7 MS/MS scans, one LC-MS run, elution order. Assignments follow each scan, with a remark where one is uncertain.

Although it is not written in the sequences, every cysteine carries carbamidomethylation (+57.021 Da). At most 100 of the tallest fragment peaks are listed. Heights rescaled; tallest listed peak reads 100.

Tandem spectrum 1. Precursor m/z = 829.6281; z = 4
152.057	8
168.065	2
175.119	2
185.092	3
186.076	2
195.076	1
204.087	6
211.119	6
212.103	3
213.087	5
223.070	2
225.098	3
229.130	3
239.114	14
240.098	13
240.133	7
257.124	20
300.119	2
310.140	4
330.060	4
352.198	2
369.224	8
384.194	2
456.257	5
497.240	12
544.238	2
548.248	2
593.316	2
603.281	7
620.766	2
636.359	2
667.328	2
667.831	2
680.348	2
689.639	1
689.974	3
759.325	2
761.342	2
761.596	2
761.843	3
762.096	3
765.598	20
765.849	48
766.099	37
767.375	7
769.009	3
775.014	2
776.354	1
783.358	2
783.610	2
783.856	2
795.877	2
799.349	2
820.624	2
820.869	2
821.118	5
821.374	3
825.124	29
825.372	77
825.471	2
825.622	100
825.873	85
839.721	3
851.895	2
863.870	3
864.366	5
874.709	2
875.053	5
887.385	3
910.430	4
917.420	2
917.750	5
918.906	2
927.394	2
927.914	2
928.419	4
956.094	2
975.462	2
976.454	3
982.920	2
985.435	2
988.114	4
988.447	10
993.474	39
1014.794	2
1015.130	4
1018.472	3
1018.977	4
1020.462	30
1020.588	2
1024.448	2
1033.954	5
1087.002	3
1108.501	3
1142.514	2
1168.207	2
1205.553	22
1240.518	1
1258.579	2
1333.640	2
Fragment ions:
| m/z | ion |
|---|---|
| 175.119 | y1 |
| 185.092 | SP internal |
| 213.087 | PN[Deamidated] internal |
| 225.098 | HS internal |
| 229.130 | a2 |
| 239.114 | b2-H2O |
| 240.098 | b2-NH3 |
| 257.124 | b2 |
| 300.119 | PN[Deamidated]S internal |
| 310.140 | PPN[Deamidated] internal |
| 352.198 | y3-NH3 |
| 369.224 | y3 |
| 384.194 | y7++ |
| 456.257 | y4 |
| 497.240 | y9++ |
| 544.238 | PPN[Deamidated]SF internal |
| 548.248 | b5-H2O |
| 593.316 | y5 |
| 603.281 | y11++ |
| 667.328 | y12++ |
| 667.831 | y12++ 13C |
| 680.348 | y6 |
| 765.598 | y28++++ |
| 765.849 | y28++++ 13C |
| 766.099 | y28++++ 13C2 |
| 767.375 | y7 |
| 775.014 | b21+++ |
| 795.877 | y15++ |
| 799.349 | b14++ |
| 825.124 | precursor-H2O++++ |
| 825.372 | precursor-NH3++++ |
| 825.622 | precursor-NH3++++ 13C |
| 825.873 | precursor-NH3++++ 13C2 |
| 887.385 | b8 |
| 910.430 | y17++ |
| 917.420 | y25+++ |
| 917.750 | y25+++ 13C |
| 927.394 | b17++ |
| 975.462 | y9-H2O |
| 976.454 | y9-NH3 |
| 982.920 | b18-H2O++ |
| 988.114 | y27+++ |
| 988.447 | y27+++ 13C |
| 993.474 | y9 |
| 1018.472 | y19++ |
| 1018.977 | y19++ 13C |
| 1020.462 | y28+++ |
| 1087.002 | y20++ |
| 1108.501 | y10 |
| 1142.514 | y21-NH3++ |
| 1205.553 | y11 |
| 1258.579 | y23++ |
| 1333.640 | y12 |
Putative IDs:
1) QQPPN[Deamidated]SFSQQHSETQGAEKPDPESSHSPPR	90%

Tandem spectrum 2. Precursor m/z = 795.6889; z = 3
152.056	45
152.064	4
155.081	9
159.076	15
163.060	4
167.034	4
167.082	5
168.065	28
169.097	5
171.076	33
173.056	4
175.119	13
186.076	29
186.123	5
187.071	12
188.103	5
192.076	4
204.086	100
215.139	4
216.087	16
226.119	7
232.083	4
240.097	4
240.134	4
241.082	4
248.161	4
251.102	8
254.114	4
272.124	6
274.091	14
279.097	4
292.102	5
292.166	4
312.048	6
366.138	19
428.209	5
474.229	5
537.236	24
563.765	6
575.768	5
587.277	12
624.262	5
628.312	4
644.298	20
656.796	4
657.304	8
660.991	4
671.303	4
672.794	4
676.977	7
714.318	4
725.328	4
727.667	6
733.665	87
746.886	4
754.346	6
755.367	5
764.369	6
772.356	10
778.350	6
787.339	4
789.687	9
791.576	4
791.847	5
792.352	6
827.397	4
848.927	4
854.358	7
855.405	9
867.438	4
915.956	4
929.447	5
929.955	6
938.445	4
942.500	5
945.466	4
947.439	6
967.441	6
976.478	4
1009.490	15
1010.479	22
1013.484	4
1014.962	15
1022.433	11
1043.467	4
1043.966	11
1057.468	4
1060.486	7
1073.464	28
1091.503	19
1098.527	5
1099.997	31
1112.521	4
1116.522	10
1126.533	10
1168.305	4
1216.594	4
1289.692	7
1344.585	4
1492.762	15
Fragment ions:
| m/z | ion |
|---|---|
| 159.076 | a2 |
| 175.119 | y1 |
| 187.071 | b2 |
| 272.124 | a3 |
| 474.229 | y4 |
| 537.236 | y10++ |
| 587.277 | y5 |
| 644.298 | y6 |
| 656.796 | b14++ |
| 672.794 | y13++ |
| 733.665 | y22+++ |
| 754.346 | y7-H2O |
| 772.356 | y7 |
| 789.687 | precursor-H2O+++ |
| 1014.962 | y20++ |
| 1043.467 | y21++ |
| 1073.464 | y10 |
| 1099.997 | y22++ |
| 1344.585 | y13 |
Putative IDs:
1) GEP[Oxidation]GP[Oxidation]GGRPGFP[Oxidation]GTP[Oxidation]GMQGP[Oxidation]P[Oxidation]GER	10%
2) GEP[Oxidation]GPGGRP[Oxidation]GFP[Oxidation]GTP[Oxidation]GMQGP[Oxidation]P[Oxidation]GER	10%
3) GEP[Oxidation]GP[Oxidation]GGRPGFP[Oxidation]GTPGM[Oxidation]QGP[Oxidation]P[Oxidation]GER	5%
4) GEP[Oxidation]GPGGRP[Oxidation]GFP[Oxidation]GTPGM[Oxidation]QGP[Oxidation]P[Oxidation]GER	5%
The doubt is over which residue is modified.

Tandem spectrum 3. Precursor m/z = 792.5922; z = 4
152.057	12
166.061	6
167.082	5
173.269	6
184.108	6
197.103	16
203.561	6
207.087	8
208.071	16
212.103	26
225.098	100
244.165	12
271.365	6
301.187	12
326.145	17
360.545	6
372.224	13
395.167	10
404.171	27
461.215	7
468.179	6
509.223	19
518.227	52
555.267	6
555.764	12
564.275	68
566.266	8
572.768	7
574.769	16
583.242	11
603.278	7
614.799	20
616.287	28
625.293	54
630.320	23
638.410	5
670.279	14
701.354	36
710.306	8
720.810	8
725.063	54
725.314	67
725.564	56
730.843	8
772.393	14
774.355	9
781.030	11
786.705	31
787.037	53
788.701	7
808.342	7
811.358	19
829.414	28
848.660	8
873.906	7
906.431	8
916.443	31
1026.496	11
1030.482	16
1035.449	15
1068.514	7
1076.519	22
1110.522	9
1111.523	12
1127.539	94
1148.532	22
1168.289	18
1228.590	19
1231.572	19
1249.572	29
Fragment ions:
| m/z | ion |
|---|---|
| 197.103 | a2 |
| 207.087 | b2-H2O |
| 225.098 | b2 |
| 326.145 | b3 |
| 395.167 | b4-H2O |
| 404.171 | b8++ |
| 509.223 | b10-H2O++ |
| 518.227 | b10++ |
| 574.769 | b11++ |
| 616.287 | b12-H2O++ |
| 625.293 | b12++ |
| 670.279 | b7 |
| 730.843 | b14++ |
| 774.355 | b15++ |
| 873.906 | b18++ |
| 1035.449 | b10 |
| 1148.532 | b11 |
| 1231.572 | b12-H2O |
| 1249.572 | b12 |
Putative IDs:
1) SHTSEGAHLDITPNSGAAGNS[Phospho]AGPKSM[Oxidation]EVSC as its M+2 isotope	40%
2) SHTSEGAHLDITPNSGAAGNS[Phospho]AGP[Oxidation]KSMEVSC as its M+2 isotope	15%
3) SHTSEGAHLDITPNSGAAGNSAGPKSM[Oxidation]EVS[Phospho]C as its M+2 isotope	15%
4) SHTSEGAHLDITPNSGAAGNSAGPKS[Phospho]M[Oxidation]EVSC as its M+2 isotope	10%
The doubt is over which residue is modified.

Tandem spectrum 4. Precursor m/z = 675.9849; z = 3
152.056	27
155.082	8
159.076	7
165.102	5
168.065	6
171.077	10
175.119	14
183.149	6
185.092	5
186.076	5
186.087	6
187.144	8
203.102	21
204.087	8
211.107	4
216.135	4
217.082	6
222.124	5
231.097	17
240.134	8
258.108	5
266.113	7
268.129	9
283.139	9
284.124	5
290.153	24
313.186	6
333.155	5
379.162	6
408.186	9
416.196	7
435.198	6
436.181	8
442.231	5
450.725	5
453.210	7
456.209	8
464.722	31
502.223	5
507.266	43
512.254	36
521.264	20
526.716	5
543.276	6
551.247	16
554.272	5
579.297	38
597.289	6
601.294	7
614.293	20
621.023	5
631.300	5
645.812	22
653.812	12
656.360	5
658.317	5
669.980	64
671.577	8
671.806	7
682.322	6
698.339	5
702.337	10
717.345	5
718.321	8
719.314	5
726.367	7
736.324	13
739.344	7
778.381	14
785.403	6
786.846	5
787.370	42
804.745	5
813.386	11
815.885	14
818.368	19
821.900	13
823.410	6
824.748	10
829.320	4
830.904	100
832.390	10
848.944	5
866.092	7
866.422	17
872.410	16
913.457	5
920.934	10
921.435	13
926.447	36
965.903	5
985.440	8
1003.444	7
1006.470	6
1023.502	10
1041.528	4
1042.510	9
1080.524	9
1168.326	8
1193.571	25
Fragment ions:
| m/z | ion |
|---|---|
| 155.082 | GP internal |
| 171.077 | P[Oxidation]G internal |
| 175.119 | y1 |
| 186.087 | b2 |
| 211.107 | PP[Oxidation] internal |
| 266.113 | b3-NH3 |
| 268.129 | GPP[Oxidation] internal |
| 283.139 | b3 |
| 284.124 | P[Oxidation]GP[Oxidation] internal |
| 290.153 | y5++ |
| 379.162 | b4-NH3 |
| 435.198 | b5-H2O |
| 436.181 | b5-NH3 |
| 453.210 | b5 |
| 512.254 | y9++ |
| 551.247 | PP[Oxidation]GP[Oxidation]P[Oxidation]G internal |
| 579.297 | y5 |
| 597.289 | y11++ |
| 614.293 | y18+++ |
| 645.812 | y12++ |
| 669.980 | precursor-H2O+++ |
| 718.321 | b8-H2O |
| 726.367 | y6 |
| 736.324 | b8 |
| 787.370 | y15++ |
| 815.885 | y16++ |
| 872.410 | y17++ |
| 920.934 | y18++ |
| 921.435 | y18++ 13C |
| 926.447 | y8 |
| 985.440 | b11-H2O |
| 1003.444 | b11 |
| 1006.470 | y9-NH3 |
| 1023.502 | y9 |
| 1080.524 | y10 |
| 1193.571 | y11 |
Putative IDs:
1) QGPP[Oxidation]GP[Oxidation]P[Oxidation]GPP[Oxidation]GPP[Oxidation]SFP[Oxidation]GPHR	50%
2) QGPP[Oxidation]GPP[Oxidation]GP[Oxidation]P[Oxidation]GPP[Oxidation]SFP[Oxidation]GPHR	25%
The doubt is over which residue is modified.

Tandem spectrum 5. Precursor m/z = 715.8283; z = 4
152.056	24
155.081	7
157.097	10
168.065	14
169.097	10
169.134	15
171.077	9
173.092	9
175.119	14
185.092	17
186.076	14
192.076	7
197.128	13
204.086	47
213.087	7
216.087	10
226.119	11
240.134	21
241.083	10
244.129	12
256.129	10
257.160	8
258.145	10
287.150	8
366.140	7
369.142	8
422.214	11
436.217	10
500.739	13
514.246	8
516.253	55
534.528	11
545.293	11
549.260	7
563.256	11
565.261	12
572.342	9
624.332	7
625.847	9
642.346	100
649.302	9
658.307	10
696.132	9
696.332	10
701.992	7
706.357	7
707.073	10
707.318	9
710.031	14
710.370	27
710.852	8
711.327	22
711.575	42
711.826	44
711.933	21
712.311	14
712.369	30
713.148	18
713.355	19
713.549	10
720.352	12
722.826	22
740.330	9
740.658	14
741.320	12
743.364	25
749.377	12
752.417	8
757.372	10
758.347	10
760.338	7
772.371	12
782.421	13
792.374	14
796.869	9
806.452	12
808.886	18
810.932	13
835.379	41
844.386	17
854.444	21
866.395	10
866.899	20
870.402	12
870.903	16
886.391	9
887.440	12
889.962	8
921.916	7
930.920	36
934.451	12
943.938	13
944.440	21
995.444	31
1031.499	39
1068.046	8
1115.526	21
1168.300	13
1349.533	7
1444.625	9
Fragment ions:
| m/z | ion |
|---|---|
| 240.134 | b2-NH3 |
| 257.160 | b2 |
| 258.145 | y2-H2O |
| 436.217 | b8++ |
| 500.739 | b9++ |
| 545.293 | y5 |
| 565.261 | b10++ |
| 624.332 | y6-H2O |
| 642.346 | y6 |
| 711.327 | precursor-H2O++++ |
| 711.575 | precursor-NH3++++ |
| 711.826 | precursor-NH3++++ 13C |
| 740.330 | b20+++ |
| 740.658 | b20+++ 13C |
| 741.320 | b7-NH3 |
| 743.364 | y14++ |
| 757.372 | y7 |
| 758.347 | b7 |
| 808.886 | y15++ |
| 866.395 | y16++ |
| 866.899 | y16++ 13C |
| 921.916 | y17-H2O++ |
| 930.920 | y17++ |
| 995.444 | y18++ |
Putative IDs:
1) QKNSGQN[Deamidated]LEEDMGQSEQKADPPATEK	40%
2) QKN[Deamidated]SGQNLEEDMGQSEQKADPPATEK	35%
3) QKNSGQ[Deamidated]NLEEDMGQSEQKADPPATEK	10%
The doubt is over which residue is modified.

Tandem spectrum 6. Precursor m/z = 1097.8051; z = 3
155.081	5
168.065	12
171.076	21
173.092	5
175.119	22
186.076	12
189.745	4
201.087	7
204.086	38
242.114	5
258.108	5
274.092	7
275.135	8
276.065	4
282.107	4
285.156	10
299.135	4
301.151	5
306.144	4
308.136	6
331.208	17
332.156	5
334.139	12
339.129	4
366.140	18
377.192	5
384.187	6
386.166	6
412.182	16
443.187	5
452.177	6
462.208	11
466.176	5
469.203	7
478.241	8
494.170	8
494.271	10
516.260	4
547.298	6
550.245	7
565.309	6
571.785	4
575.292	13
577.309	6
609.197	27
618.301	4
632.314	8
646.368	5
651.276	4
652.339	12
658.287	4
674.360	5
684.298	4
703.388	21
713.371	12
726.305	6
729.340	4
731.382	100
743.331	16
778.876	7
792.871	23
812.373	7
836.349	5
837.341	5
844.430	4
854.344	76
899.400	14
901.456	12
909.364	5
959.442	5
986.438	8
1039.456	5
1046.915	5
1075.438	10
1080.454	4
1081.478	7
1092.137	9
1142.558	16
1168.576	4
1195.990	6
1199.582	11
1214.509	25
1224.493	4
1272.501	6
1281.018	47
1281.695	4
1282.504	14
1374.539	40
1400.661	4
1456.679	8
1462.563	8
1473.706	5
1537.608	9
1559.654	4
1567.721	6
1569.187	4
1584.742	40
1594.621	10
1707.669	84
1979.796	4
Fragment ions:
| m/z | ion |
|---|---|
| 155.081 | b2 |
| 171.076 | P[Oxidation]G internal |
| 173.092 | P[Oxidation]S-CO internal |
| 175.119 | y1 |
| 201.087 | P[Oxidation]S internal |
| 242.114 | P[Oxidation]Q internal |
| 258.108 | GP[Oxidation]S internal |
| 276.065 | CD internal |
| 299.135 | GP[Oxidation]Q internal |
| 308.136 | P[Oxidation]GH internal |
| 331.208 | y3 |
| 334.139 | P[Oxidation]GY internal |
| 386.166 | QGP[Oxidation]S internal |
| 412.182 | P[Oxidation]GP[Oxidation]Q internal |
| 462.208 | b5 |
| 469.203 | P[Oxidation]GP[Oxidation]QG internal |
| 478.241 | P[Oxidation]GHLG internal |
| 494.170 | P[Oxidation]GYC internal |
| 494.271 | y4 |
| 547.298 | a6 |
| 550.245 | y10++ |
| 565.309 | y5 |
| 571.785 | b12++ |
| 575.292 | b6 |
| 577.309 | P[Oxidation]GHLGV internal |
| 609.197 | P[Oxidation]GYCD internal |
| 632.314 | b7 |
| 652.339 | y6 |
| 703.388 | a8 |
| 713.371 | b8-H2O |
| 731.382 | b8 |
| 792.871 | b17++ |
| 812.373 | y7 |
| 844.430 | b9 |
| 854.344 | y15++ |
| 899.400 | y8 |
| 901.456 | b10 |
| 909.364 | y16-H2O++ |
| 959.442 | b20++ |
| 986.438 | y9 |
| 1039.456 | b21++ |
| 1046.915 | y19++ |
| 1075.438 | y20++ |
| 1081.478 | y10-H2O |
| 1092.137 | precursor-NH3+++ |
| 1142.558 | b12 |
| 1195.990 | y22++ |
| 1199.582 | b13 |
| 1214.509 | y11 |
| 1224.493 | y23++ |
| 1272.501 | y24-NH3++ |
| 1281.018 | y24++ |
| 1374.539 | y12 |
| 1456.679 | b16 |
| 1537.608 | y13 |
| 1567.721 | b17-NH3 |
| 1584.742 | b17 |
| 1594.621 | y14 |
| 1707.669 | y15 |
| 1979.796 | y18 |
Putative IDs:
1) GPP[Oxidation]GHLGVP[Oxidation]GP[Oxidation]QGP[Oxidation]SGQP[Oxidation]GYCDP[Oxidation]SSCSAYGVR	65%
2) GP[Oxidation]PGHLGVP[Oxidation]GP[Oxidation]QGP[Oxidation]SGQP[Oxidation]GYCDP[Oxidation]SSCSAYGVR	5%
The doubt is over which residue is modified.

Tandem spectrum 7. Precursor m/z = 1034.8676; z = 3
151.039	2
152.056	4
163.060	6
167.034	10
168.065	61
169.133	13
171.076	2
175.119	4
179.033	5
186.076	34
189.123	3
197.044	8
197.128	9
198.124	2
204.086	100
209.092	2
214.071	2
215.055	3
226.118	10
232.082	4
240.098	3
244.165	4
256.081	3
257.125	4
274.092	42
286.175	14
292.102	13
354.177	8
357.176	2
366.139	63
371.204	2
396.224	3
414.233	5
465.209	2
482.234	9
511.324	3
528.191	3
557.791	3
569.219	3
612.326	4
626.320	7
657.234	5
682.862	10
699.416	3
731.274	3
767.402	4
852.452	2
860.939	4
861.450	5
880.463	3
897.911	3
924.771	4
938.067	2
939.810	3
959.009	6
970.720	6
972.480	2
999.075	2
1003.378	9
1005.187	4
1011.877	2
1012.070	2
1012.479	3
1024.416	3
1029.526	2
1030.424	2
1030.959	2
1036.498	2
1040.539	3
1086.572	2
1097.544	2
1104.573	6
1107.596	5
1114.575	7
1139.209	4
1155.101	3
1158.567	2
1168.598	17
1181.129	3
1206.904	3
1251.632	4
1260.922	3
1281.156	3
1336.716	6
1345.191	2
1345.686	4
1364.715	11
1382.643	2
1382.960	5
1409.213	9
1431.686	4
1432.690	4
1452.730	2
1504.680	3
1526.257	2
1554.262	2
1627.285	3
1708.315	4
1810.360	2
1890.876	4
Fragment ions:
| m/z | ion |
|---|---|
| 175.119 | b3-H2O++ |
| 189.123 | y2 |
| 286.175 | y3 |
| 396.224 | y4-H2O |
| 414.233 | y4 |
| 557.791 | b9++ |
| 626.320 | b10++ |
| 682.862 | b11++ |
| 767.402 | y7 |
| 860.939 | b15++ |
| 880.463 | b7 |
| 959.009 | b17++ |
| 1040.539 | b18++ |
| 1097.544 | b9-NH3 |
| 1104.573 | b19++ |
| 1114.575 | b9 |
| 1168.598 | b20++ |
| 1251.632 | b10 |
| 1281.156 | b22++ |
| 1336.716 | a11 |
| 1345.191 | b23++ |
| 1345.686 | b23++ 13C |
| 1364.715 | b11 |
| 1409.213 | b24++ |
Putative IDs:
1) RPLEQQQPHHIPTSAPVYQQPQQQPVA	99%

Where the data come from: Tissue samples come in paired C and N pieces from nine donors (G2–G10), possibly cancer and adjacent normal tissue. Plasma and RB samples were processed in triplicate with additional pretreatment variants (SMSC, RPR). Proteins digested either in solution (ISD) or by protein aggregation capture (PAC); optional plasma pretreatments coded SMSC and RPR; LC-MS/MS proteomics. Digested with trypsin. Precursor fragmentation: HCD.